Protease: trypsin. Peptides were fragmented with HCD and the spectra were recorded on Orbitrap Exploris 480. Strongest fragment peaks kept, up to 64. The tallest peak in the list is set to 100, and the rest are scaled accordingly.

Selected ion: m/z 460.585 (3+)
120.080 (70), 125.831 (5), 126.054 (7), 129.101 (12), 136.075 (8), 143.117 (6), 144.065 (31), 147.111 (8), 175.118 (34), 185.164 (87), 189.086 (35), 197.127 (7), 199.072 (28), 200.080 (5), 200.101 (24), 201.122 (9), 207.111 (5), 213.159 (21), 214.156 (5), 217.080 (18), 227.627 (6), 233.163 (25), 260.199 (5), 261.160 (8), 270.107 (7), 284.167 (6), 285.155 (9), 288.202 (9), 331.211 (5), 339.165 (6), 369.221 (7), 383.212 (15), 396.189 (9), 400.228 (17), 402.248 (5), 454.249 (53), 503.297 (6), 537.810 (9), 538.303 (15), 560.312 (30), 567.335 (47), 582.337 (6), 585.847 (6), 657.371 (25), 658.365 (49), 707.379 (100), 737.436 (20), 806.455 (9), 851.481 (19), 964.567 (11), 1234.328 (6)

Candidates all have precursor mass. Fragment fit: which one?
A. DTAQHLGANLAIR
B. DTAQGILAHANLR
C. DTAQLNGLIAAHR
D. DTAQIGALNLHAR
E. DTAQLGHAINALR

C
Compare the matched b and y ions: 5 for A, 6 for B, 12 for C, 6 for D and 6 for E.

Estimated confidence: 0.99
Peak labels: 175.118 y1 +R; 383.212 y3 +AH; 454.249 y4 +A; 227.627 y4++; 567.335 y5 +I; 284.167 y5++; 737.436 y7 +GL; 369.221 y7++; 851.481 y8 +N; 964.567 y9 +L; 582.337 y11++ +AQ; 217.080 b2 +DT; 538.303 y10-NH3++; 199.072 b2-H2O; 270.107 b3-H2O; 189.086 a2; 285.155 internal-LNG